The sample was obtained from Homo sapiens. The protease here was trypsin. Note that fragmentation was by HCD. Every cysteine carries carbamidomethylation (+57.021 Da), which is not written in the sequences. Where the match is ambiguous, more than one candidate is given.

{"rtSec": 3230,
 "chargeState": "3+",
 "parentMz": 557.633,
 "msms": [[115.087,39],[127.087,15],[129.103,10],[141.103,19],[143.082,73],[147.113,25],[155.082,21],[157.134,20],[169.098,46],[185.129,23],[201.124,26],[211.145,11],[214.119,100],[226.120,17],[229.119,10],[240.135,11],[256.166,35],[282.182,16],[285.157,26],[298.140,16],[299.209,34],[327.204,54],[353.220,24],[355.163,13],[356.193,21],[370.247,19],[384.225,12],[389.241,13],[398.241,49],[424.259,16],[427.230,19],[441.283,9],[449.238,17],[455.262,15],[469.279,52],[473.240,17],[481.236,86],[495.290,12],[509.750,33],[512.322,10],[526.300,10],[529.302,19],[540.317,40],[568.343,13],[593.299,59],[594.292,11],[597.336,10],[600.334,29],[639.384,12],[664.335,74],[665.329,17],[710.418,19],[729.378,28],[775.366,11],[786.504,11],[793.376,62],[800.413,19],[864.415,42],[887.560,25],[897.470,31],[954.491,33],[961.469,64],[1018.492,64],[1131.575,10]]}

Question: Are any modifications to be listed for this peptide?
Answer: Yes - oxidation on M15.

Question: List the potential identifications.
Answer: AAALAAALGPAEAGM(ox)LEK
Reliability: firm, 99%

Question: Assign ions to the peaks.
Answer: 115.087 [a2] | 127.087 [int GP-CO] | 129.103 [y1-H2O] | 141.103 [int PA-CO] | 143.082 [b2] | 147.113 [y1] | 155.082 [int GP] | 157.134 [int AL-CO] | 169.098 [int PA] | 185.129 [int AL] | 214.119 [b3] | 226.120 [int GPA] | 256.166 [int AAL] | 298.140 [int PAE] | 299.209 [a4] | 327.204 [b4] | 355.163 [int GPAE] | 370.247 [a5] | 389.241 [y3] | 398.241 [b5] | 441.283 [a6] | 449.238 [y9-CH4SO^2] | 469.279 [b6] | 481.236 [y9^2] | 509.750 [y10^2] | 512.322 [a7] | 529.302 [y5-CH4SO] | 540.317 [b7] | 593.299 [y5] | 600.334 [y6-CH4SO] | 664.335 [y6] | 710.418 [b9] | 729.378 [y7-CH4SO] | 775.366 [y7-H2O] | 793.376 [y7] | 800.413 [y8-CH4SO] | 864.415 [y8] | 897.470 [y9-CH4SO] | 954.491 [y10-CH4SO] | 961.469 [y9] | 1018.492 [y10] | 1131.575 [y11]

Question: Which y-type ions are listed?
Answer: y1, y3, y5, y6, y7, y8, y9, y10 and y11.

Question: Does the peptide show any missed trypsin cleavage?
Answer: The peptide contains none.

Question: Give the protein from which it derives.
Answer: 5'-AMP-activated protein kinase subunit gamma-2 (PRKAG2, Q9UGJ0), residues 228 to 245.

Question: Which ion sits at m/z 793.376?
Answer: The annotation at m/z 793.376 is y7, which stands for the last 7 residues (EAGMLEK), charge 1+.